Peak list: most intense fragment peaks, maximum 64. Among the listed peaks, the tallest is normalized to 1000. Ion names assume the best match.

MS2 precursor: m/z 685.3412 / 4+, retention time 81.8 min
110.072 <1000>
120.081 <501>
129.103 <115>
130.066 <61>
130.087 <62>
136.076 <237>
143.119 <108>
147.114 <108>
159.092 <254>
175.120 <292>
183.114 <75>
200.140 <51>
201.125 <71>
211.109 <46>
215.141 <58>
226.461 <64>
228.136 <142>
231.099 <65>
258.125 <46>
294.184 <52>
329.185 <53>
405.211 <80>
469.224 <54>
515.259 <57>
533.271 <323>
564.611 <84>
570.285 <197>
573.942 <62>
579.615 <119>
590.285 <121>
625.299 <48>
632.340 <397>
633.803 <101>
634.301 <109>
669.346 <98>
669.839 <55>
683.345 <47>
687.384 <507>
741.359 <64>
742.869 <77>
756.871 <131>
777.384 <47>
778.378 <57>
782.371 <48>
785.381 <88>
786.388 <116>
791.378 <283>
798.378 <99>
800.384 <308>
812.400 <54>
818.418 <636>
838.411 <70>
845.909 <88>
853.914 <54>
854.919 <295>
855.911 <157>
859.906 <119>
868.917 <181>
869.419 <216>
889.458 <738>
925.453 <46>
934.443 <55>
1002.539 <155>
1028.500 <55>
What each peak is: H immonium at 110.072, F immonium at 120.081, W immonium at 159.092, y1 at 175.120, a2 at 200.140, b2-17 at 211.109, b2 at 228.136, int(TE) at 231.099, int(AW) at 258.125, b3 at 329.185, y3 at 405.211, y4-18 at 515.259, y4 at 533.271, y5 at 632.340, y6 at 818.418, b16-18^2 at 859.906, b16^2 at 868.917, b16^2 isotope at 869.419, y7 at 889.458, b17^2 at 925.453, y8 at 1002.539
Top hit: LNTEILGVSVDSVFSHLAWVQTER plus a calcium ion in place of two protons (+37.947 Da), site not determined
Conf.: 0.35
Other possibilities: INTEILGVSVDSVFSHLAWVQTER with a calcium ion in place of two protons (+37.947 Da) (unlocalised) (prob. 0.05); anything else (prob. 0.60)
The sequence fits with Ile and with Leu.
Precursor neutral mass: 2737.336 Da

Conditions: Proteins were proteolysed with trypsin. MS/MS fragmentation: HCD.